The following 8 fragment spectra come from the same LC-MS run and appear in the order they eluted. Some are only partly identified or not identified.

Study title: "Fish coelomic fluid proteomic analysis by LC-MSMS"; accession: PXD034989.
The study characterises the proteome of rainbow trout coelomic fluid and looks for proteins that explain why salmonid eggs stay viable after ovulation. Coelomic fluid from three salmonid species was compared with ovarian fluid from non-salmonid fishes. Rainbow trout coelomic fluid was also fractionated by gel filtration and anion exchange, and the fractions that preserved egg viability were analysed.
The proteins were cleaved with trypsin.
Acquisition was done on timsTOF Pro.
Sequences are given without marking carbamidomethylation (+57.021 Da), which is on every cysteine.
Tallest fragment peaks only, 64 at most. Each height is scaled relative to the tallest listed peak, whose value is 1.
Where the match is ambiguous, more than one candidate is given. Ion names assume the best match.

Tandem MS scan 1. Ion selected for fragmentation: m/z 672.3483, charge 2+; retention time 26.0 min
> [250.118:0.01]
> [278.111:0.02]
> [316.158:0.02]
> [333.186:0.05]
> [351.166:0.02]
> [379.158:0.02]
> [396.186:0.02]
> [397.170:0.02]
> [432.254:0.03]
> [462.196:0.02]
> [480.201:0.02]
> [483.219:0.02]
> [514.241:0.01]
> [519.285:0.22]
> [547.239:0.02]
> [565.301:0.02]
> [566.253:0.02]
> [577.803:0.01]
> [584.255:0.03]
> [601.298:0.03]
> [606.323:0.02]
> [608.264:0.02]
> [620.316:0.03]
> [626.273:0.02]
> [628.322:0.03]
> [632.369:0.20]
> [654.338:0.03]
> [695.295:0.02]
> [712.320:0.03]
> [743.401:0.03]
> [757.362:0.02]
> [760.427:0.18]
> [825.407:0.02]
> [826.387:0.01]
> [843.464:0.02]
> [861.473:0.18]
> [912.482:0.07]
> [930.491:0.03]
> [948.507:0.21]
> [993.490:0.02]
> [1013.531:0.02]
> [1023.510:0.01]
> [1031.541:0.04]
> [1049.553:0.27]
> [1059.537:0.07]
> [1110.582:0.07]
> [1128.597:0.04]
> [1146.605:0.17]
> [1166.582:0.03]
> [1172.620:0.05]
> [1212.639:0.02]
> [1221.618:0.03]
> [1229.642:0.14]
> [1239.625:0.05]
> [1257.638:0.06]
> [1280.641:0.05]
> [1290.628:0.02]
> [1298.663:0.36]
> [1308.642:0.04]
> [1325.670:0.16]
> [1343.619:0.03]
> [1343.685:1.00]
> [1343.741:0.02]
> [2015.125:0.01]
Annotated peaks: y2+ +WK at 333.186; y3+ +V at 432.254; y4+ +S at 519.285; y5+ +L at 632.369; y6+ +Q at 760.427; y10+ at 1212.639; b5+ at 584.255; b6+ +Q at 712.320; b7+ +L at 825.407; y2-NH3+ at 316.158; y6-NH3+ at 743.401; b6-NH3+ at 695.295; b9-H2O+ at 993.490
Call: MLSDHQLSVWK [low, 45%]

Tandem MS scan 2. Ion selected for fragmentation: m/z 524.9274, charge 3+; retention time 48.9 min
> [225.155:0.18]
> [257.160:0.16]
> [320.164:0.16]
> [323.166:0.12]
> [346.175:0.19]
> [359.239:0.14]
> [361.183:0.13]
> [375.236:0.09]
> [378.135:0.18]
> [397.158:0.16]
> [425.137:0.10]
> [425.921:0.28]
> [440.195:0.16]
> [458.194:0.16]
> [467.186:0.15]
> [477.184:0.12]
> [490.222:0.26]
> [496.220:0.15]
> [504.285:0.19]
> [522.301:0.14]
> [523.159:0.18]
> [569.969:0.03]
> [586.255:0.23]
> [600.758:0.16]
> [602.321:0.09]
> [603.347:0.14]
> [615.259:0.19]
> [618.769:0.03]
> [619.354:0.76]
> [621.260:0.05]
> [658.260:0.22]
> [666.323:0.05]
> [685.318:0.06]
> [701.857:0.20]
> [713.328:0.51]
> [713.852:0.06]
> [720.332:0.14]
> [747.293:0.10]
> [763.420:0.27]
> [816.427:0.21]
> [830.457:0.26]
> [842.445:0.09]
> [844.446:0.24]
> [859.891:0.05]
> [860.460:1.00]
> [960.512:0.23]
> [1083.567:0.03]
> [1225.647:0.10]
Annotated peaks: y3+ +TVR at 375.236; y4+ +F at 522.301; y5+ +P at 619.354; y7+ +GS at 763.420; y8+ +P at 860.460; y11+ +EHV at 1225.647; b6+ at 713.328; y2-NH3+ at 257.160; y4-H2O+ at 504.285; y5-NH3+ at 602.321; y8-H2O+ at 842.445; a3+ at 320.164; int PFT at 346.175
Call: FAEEHVPGSPFTVR [fairly high, 90%]
Formula: C72H105N19O21
Precursor error: -8.2 ppm
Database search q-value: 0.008
Residues whose order the peaks leave open: F1-E3, E4-V6, G8-S9, T12-R14

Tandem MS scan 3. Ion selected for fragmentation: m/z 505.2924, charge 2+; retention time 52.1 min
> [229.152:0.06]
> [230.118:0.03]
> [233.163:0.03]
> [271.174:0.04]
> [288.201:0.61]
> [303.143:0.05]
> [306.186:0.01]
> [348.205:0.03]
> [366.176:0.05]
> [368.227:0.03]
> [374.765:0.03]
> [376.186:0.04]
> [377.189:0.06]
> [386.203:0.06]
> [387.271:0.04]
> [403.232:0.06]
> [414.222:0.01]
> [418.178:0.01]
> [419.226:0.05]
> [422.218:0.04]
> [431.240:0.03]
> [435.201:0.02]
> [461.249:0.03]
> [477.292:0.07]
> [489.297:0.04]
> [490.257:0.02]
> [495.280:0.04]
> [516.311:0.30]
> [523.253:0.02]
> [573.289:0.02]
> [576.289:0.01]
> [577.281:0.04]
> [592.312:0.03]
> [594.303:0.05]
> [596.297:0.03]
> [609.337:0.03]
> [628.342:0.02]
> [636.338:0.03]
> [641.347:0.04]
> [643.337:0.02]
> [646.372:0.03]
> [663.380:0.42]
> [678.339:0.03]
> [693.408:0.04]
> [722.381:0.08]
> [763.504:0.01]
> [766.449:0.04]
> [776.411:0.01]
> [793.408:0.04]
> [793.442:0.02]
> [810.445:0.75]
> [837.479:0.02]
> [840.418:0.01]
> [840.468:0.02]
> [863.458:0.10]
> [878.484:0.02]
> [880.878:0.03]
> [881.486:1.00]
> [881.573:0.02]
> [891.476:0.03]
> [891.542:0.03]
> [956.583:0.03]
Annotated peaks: y2+ +LR at 288.201; y3+ +D at 403.232; y4+ +I at 516.311; y5+ +F at 663.380; y6+ +F at 810.445; y7+ +A at 881.486; b6+ at 722.381; y2-NH3+ at 271.174; y3-NH3+ at 386.203; int AFF at 366.176; int FID at 376.186; int FFID at 523.253
Call: KAFFIDLR [high, 98%]
Formula: C49H76N12O11
Precursor error: -5.3 ppm
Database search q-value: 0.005
Residues whose order the peaks leave open: L7-R8

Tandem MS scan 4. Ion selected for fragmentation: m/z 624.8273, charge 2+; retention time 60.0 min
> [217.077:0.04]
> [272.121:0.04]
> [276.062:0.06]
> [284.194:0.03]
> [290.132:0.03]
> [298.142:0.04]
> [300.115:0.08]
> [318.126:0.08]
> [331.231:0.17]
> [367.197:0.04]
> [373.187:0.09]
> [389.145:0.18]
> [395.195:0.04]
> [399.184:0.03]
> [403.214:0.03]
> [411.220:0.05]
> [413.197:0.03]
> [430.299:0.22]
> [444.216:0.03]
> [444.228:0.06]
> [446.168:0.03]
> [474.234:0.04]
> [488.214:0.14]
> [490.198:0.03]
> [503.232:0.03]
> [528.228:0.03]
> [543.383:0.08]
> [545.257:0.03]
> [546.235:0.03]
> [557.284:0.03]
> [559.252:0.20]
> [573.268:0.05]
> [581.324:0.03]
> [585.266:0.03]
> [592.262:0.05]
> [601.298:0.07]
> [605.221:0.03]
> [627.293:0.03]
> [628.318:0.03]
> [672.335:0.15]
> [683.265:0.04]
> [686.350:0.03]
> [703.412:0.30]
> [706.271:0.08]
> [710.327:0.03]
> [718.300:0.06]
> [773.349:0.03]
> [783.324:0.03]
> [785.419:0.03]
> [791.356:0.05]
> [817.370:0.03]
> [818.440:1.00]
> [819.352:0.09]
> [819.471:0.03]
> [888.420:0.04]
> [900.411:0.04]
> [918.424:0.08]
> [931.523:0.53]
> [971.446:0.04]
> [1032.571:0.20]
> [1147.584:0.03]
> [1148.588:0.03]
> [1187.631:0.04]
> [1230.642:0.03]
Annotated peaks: y4+ at 430.299; y5+ +L at 543.383; y6+ +C at 703.412; b4+ at 546.235; b5+ +C at 706.271; b6+ +L at 819.352; b3-H2O+ at 399.184; b4-H2O+ at 528.228; b8-H2O+ at 971.446; a6+ at 791.356
Call: QCKECLAVLK [very low, 20%]; or QCKECLVALK [very low, 5%]
The order of two neighbouring residues is in doubt.

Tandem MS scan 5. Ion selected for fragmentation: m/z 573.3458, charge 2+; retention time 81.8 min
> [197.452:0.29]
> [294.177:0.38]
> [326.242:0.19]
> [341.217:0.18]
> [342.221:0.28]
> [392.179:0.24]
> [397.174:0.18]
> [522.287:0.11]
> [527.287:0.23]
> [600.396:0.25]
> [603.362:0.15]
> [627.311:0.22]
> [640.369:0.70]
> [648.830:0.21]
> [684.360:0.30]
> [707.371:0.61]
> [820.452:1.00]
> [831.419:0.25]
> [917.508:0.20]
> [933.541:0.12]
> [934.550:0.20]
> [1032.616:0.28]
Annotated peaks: y2+ +FK at 294.177; y4+ +LD at 522.287; y6+ +NA at 707.371; y7+ +L at 820.452; y8+ +L at 933.541; y9+ +V at 1032.616; b3+ +LVL at 326.242; y3-NH3+ at 392.179; int LLN at 341.217
Call: LVLLNALDFK [fairly high, 95%]
Formula: C55H92N12O14
Precursor error: -7.5 ppm
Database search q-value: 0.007
Residues whose order the peaks leave open: N5-A6, L7-D8, F9-K10

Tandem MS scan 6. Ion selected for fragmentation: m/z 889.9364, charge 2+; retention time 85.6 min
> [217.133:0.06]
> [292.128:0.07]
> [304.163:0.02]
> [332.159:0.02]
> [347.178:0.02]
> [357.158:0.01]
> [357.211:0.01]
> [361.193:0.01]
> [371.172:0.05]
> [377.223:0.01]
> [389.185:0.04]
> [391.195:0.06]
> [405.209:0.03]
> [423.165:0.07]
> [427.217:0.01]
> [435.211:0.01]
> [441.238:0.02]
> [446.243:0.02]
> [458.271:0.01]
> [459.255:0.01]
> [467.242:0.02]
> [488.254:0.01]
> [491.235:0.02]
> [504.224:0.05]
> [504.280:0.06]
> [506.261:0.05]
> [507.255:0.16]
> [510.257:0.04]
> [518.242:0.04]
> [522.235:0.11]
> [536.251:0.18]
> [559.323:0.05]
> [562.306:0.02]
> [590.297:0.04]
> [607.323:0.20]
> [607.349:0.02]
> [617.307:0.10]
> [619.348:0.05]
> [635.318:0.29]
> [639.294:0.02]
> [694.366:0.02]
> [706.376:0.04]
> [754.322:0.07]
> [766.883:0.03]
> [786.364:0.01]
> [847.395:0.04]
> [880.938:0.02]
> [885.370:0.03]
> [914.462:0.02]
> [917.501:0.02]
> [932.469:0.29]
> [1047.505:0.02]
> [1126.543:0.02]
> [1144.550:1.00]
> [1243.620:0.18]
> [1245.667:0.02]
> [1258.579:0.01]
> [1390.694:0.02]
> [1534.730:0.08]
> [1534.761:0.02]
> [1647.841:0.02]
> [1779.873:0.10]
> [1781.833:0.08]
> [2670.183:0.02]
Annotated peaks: no ion series assigned
Call: no reliable match

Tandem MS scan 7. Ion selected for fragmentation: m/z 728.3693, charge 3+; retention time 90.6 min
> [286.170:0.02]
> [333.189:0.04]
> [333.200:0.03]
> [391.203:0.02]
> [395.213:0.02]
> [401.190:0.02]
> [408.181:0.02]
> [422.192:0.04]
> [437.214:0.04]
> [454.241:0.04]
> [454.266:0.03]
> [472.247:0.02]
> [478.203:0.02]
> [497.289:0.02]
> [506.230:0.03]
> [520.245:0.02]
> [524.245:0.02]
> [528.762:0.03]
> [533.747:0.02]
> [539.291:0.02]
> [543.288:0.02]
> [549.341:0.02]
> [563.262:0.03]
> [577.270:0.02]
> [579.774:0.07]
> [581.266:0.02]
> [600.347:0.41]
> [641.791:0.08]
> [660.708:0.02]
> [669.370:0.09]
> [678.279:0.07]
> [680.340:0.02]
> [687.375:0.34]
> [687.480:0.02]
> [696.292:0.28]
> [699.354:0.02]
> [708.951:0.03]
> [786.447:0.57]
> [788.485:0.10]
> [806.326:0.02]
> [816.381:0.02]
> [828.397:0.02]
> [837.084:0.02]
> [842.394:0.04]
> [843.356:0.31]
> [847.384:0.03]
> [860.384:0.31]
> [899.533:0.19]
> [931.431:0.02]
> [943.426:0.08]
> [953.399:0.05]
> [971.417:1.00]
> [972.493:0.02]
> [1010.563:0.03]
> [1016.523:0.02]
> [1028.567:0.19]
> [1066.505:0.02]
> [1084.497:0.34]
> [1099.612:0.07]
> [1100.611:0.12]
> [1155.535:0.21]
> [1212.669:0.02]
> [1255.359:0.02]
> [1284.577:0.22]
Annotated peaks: no ion series assigned
Call: none found

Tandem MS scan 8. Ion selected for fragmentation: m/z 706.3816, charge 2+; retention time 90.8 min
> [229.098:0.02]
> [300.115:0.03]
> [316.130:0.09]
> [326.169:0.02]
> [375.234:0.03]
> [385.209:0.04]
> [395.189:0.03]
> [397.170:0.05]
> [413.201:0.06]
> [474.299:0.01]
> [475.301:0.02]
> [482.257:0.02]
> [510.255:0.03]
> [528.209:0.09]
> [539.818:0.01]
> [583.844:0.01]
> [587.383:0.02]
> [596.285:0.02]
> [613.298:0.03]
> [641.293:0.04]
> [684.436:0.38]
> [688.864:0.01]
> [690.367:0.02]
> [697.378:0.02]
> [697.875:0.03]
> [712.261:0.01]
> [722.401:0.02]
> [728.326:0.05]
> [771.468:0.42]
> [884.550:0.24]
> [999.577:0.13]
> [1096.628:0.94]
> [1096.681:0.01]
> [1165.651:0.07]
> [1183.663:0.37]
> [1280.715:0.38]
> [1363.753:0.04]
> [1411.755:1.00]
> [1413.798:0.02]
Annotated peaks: y3+ +SLR at 375.234; y4+ +V at 474.299; y5+ +I at 587.383; y6+ +P at 684.436; y7+ +S at 771.468; b5+ at 641.293; b6+ +S at 728.326; b9-H2O++ at 510.255; precursor-H2O++ at 697.378; precursor-NH3++ at 697.875; precursor+ at 1411.755
Call: LCHMVSPIVSLR [medium, 70%]